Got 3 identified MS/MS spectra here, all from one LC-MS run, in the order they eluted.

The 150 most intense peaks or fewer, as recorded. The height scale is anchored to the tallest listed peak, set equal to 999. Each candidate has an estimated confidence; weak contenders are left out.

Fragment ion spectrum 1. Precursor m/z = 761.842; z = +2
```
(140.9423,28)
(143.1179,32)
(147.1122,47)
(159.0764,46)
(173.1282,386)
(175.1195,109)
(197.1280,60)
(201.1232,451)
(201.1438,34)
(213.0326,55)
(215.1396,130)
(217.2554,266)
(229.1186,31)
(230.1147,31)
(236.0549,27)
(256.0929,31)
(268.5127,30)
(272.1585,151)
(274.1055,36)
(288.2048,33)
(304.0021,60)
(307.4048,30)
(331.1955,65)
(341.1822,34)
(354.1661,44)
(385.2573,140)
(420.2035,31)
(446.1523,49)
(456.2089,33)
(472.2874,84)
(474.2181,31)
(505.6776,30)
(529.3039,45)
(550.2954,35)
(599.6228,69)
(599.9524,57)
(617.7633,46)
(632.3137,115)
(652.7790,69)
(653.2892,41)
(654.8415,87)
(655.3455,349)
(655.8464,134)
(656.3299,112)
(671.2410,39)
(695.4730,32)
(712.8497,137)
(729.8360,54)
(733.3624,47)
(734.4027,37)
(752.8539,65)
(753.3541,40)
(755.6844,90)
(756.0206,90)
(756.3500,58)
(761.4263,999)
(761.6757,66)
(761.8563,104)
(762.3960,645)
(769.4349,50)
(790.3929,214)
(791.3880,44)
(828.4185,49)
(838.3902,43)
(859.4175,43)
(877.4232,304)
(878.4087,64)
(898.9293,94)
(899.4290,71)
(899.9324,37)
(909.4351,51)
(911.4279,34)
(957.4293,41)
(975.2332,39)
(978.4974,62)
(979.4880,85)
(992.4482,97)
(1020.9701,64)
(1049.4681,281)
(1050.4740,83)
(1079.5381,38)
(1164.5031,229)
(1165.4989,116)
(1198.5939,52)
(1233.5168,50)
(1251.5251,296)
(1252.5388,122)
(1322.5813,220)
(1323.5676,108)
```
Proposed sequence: SLASDGDSGTC[+57.0215]SPLR [high, 99%]
Organism: Bos taurus | Specificity: one end was not made by the enzyme
Matched peaks: y1 (175.1195) | y2 (288.2048) | y3 (385.2573) | y4 (472.2874) | y5 (632.3137) | y6 (733.3624) | y7 (790.3929) | y8 (877.4232) | y9 (992.4482) | y10 (1049.4681) | y11 (1164.5031) | y12 (1251.5251) | y13 (1322.5813) | b2 (201.1232) | b3 (272.1585) | b5 (474.2181) | y8-H2O (859.4175) | y12-H2O (1233.5168) | y12-NH3++ (617.7633) | y13-H2O++ (652.7790) | b4-H2O (341.1822) | b5-H2O (456.2089) | a2 (173.1282) | parent-H2O++ (752.8539) | int. AS (159.0764) | int. ASD-H2O (256.0929) | int. ASD (274.1055) | parent-H2O++ iso1 (753.3541) | y10 iso1 (1050.4740) | y11 iso1 (1165.4989) | y12 iso1 (1252.5388)

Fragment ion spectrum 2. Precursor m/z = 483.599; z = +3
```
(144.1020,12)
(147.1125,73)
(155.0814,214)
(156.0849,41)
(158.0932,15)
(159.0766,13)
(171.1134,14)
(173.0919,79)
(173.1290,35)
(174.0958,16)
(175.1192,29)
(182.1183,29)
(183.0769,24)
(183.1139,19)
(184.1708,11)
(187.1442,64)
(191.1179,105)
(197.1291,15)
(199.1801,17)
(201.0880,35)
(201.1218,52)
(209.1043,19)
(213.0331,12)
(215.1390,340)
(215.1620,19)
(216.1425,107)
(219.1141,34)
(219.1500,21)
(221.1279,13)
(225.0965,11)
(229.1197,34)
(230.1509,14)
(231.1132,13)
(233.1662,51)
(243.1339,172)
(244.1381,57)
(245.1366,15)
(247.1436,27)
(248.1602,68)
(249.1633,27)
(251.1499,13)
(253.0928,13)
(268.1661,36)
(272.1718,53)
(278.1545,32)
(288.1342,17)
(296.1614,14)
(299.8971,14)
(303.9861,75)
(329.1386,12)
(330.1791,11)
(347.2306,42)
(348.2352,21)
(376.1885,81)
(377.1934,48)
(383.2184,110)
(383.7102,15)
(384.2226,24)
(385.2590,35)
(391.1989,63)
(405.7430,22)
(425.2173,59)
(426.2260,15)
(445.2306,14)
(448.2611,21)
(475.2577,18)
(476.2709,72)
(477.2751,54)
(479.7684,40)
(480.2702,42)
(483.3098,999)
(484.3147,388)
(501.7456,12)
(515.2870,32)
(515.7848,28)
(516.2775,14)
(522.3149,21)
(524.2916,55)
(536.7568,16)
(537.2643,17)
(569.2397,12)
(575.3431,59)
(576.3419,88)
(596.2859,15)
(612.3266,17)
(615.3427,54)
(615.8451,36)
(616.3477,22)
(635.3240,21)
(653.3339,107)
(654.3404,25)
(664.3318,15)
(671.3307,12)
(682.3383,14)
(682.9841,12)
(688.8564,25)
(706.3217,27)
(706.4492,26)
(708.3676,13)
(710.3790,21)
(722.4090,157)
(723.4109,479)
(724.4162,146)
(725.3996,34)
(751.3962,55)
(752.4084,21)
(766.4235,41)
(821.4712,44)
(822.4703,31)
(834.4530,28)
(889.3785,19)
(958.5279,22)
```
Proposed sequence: AFSIAHDALHIPR selected as M+1 [fairly high, 90%]
Organism: Bos taurus
Matched peaks: y1 (175.1192) | y2 (272.1718) | y3 (385.2590) | y4 (522.3149) | y6 (706.4492) | y7 (821.4712) | y8 (958.5279) | y8++ (479.7684) | y9++ (515.2870) | y11++ (615.3427) | b2 (219.1141) | y1-NH3 (158.0932) | b3-H2O (288.1342) | a2 (191.1179) | a3 (278.1545) | y8++ iso1 (480.2702) | y9++ iso1 (515.7848) | y11++ iso1 (615.8451) | y11++ iso2 (616.3477) | y7 iso1 (822.4703)

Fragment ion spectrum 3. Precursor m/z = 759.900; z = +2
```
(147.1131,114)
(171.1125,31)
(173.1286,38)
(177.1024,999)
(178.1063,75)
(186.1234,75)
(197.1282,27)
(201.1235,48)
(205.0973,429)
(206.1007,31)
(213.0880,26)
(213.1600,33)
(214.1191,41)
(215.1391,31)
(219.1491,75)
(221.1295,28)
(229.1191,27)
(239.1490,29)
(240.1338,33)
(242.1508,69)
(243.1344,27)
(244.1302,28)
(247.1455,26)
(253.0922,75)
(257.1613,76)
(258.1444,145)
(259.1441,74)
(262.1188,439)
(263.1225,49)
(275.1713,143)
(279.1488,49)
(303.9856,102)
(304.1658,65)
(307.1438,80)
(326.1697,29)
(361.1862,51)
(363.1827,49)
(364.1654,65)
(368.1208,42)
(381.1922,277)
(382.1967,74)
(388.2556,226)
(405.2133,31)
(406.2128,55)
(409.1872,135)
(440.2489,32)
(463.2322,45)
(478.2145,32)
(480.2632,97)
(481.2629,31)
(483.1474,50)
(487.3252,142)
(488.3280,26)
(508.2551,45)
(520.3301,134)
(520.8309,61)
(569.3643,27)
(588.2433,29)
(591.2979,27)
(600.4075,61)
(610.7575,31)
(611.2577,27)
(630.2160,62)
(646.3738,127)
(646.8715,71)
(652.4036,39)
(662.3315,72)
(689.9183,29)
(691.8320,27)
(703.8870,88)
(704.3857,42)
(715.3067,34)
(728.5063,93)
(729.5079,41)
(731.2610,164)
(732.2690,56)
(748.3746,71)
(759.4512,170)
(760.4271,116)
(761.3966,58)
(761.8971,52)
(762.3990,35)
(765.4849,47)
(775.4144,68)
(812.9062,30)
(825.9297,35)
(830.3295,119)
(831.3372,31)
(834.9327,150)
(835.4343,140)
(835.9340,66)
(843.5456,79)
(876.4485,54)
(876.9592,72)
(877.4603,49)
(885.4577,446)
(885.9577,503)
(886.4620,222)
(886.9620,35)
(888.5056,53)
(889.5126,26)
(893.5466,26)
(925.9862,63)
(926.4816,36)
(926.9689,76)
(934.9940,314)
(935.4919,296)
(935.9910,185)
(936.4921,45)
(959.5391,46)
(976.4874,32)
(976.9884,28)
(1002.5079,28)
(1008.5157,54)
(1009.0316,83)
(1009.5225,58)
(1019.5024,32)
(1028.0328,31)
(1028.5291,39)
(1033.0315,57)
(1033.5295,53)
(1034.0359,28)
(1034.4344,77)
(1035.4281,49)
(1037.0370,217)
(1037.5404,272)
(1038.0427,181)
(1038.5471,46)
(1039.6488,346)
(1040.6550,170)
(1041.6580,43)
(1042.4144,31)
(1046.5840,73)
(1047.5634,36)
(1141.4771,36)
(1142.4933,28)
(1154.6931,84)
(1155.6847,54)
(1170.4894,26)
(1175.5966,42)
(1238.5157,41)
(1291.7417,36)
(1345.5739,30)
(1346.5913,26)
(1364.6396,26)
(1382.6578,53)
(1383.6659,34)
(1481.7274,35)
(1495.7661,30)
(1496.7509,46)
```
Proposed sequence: ETLESALIALDSEK [fairly high, 90%]
Organism: Bos taurus
Matched peaks: y1 (147.1131) | y3 (363.1827) | y4 (478.2145) | y5 (591.2979) | y6 (662.3315) | y7 (775.4144) | y8 (888.5056) | y9 (959.5391) | y10 (1046.5840) | y11 (1175.5966) | y2-H2O (258.1444) | b2-H2O (213.0880) | b3-H2O (326.1697) | y8 iso1 (889.5126)

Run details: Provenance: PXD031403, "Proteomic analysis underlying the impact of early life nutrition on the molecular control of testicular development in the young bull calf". Sample origin: Bos taurus. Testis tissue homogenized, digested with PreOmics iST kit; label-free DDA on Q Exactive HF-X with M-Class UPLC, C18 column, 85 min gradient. Experimental condition: material: testes parenchyma. enzyme=trypsin. Fragmentation used: HCD.